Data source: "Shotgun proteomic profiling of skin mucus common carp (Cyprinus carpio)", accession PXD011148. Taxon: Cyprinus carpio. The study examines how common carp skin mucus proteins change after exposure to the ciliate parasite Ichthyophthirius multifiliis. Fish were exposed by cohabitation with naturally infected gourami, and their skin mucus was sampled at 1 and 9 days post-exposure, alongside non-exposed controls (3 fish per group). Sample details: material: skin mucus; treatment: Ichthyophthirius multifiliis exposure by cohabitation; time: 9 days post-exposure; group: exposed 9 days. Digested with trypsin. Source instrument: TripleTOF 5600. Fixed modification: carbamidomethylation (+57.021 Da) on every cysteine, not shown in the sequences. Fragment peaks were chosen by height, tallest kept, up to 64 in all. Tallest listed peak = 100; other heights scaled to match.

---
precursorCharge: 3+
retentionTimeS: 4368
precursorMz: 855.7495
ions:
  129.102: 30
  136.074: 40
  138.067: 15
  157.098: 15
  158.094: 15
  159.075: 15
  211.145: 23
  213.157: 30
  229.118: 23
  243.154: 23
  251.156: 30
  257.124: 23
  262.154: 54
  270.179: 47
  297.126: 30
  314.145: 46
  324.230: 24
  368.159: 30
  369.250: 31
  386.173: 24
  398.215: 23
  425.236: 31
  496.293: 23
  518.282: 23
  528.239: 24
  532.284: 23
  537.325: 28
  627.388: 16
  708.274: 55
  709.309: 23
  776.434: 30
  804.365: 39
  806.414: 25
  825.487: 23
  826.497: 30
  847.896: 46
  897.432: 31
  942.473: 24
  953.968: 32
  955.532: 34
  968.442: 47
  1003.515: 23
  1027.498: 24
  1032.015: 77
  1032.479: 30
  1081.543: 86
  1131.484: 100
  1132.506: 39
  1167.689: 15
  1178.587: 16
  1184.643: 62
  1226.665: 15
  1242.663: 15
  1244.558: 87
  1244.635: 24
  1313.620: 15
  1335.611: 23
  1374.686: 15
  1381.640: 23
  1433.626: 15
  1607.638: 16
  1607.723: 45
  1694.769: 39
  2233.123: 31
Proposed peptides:
1) SGSTAVGVLVSPEHLYFINCGDSR [confident, 99%]
Modified residues: only the fixed ones
Chemical formula: C111H173N31O37S
Theoretical neutral mass: 2564.2329 Da
Precursor error: -2.4 ppm
Share of listed intensity explained: 51%
Bonds covered: 14 of 23
Residues whose order the peaks leave open: S1-T4, P12-E13, F17-I18, N19-D22, S23-R24
Peaks accounted for: {"y2": 262.154, "y6": 708.274, "y8": 968.442, "y9": 1131.484, "y10": 1244.558, "y11": 1381.640, "y13": 1607.723, "y13 2+": 804.365, "y14": 1694.769, "y14 2+": 847.896, "y15 2+": 897.432, "y16 2+": 953.968, "y17 2+": 1003.515, "y18 2+": 1032.015, "y19 2+": 1081.543, "y20": 2233.123, "b13": 1184.643, "y1-NH3": 158.094, "b5-H2O": 386.173, "VG-CO internal": 129.102, "VG internal": 157.098, "VGVL internal": 369.250, "Imm-Y": 136.074}